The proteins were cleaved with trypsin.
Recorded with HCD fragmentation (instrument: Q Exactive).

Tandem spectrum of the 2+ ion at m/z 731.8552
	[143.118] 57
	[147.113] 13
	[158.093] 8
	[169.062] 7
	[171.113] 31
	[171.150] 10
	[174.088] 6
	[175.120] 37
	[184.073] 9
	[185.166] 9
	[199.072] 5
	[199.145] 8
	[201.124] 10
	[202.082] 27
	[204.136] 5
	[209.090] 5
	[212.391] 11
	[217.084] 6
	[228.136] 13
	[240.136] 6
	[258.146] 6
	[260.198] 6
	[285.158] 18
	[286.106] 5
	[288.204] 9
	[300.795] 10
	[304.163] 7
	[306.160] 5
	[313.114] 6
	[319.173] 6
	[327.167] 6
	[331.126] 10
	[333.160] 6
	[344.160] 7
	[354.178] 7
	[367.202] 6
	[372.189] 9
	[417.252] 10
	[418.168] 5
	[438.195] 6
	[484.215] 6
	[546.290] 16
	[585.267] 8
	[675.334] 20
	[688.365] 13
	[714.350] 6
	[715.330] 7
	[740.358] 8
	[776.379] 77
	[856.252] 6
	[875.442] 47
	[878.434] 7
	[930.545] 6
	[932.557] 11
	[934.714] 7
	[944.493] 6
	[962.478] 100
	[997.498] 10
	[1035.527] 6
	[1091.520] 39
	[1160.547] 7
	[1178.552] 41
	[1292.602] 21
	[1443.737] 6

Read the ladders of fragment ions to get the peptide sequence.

The precursor's neutral mass is 1461.696 Da, given m/z 731.8552 and charge 2+.

y series, C-terminal end first, starting from the mass of water plus a proton (19.018):
y1 175.120: +156.102 = R
y2 288.204: +113.084 = L/I
y3 417.252: +129.048 = perhaps E
y4 546.290: +129.038 = E
y5 675.334: +129.044 = E
y6 776.379: +101.045 = T
y7 875.442: +99.063 = V
y8 962.478: +87.036 = S
y9 1091.520: +129.042 = E
y10 1178.552: +87.032 = S
y11 1292.602: +114.050 = N
From the end of the y ladder to the whole peptide (MH+): 170.10 = a gap that fits A + V, or G + L/I (order open)

The b series goes from the N-terminus, and its starting value is a proton (1.007):
b2 171.113: +170.106 = a gap that fits A + V, or G + L/I (order open)
b3 285.158: +114.045 = N
b4 372.189: +87.031 = S

The steps fix [gap 170.106]NSESVTEE[gap 129.048]LR, where a mass stands for residues that they leave open. L = Leu or Ile.

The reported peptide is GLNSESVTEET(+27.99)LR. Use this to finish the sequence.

GL accounts for the 170.106 gap (calc. 170.106).
T(+27.99) accounts for the 129.048 gap (calc. 129.043).
The whole peptide comes to 1461.695 Da, against 1461.696 measured.

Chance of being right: 90%
Ions assigned: y8 = 962.478; y6 = 776.379; a2 = 143.118; y7 = 875.442; y10 = 1178.552; y9 = 1091.520; y1 = 175.120; b2 = 171.113; internal NS = 202.082; y11 = 1292.602; y5 = 675.334; b3 = 285.158; y4 = 546.290; internal LN = 228.136; internal VT = 201.124; internal NSE = 331.126; y3 = 417.252; internal NS-H2O = 184.073; y2 = 288.204; b4 = 372.189; y1-NH3 = 158.093; b4-H2O = 354.178; y10-H2O = 1160.547; internal NSE-H2O = 313.114; internal NS-CO = 174.088; internal SE = 217.084; internal SE-H2O = 199.072